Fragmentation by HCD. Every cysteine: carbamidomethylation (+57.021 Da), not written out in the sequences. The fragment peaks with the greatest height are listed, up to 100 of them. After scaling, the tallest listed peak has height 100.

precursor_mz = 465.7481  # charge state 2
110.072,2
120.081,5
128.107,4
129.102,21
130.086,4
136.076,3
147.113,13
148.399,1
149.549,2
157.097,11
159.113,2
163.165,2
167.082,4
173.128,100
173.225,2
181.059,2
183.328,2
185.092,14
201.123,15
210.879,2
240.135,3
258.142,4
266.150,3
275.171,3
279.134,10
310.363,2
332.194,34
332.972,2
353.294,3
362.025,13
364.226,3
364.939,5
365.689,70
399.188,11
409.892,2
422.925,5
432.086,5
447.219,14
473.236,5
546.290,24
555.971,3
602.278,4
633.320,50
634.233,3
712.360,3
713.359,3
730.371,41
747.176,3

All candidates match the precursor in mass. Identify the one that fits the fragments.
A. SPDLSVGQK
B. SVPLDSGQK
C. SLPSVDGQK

Candidate C. The number of matched b and y ions is 4 for A, 3 for B and 9 for C.

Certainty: very high
Peak assignments:
- y1-H2O, 129.102
- y1-NH3, 130.086
- y1, 147.113
- internal PS-CO, 157.097
- internal PS-H2O, 167.082
- a2, 173.128
- internal PS, 185.092
- b2, 201.123
- y2-NH3, 258.142
- y2, 275.171
- y3, 332.194
- y7 2+, 365.689
- internal PSVD, 399.188
- y4, 447.219
- y5, 546.290
- y6, 633.320
- y7-H2O, 712.360
- y7, 730.371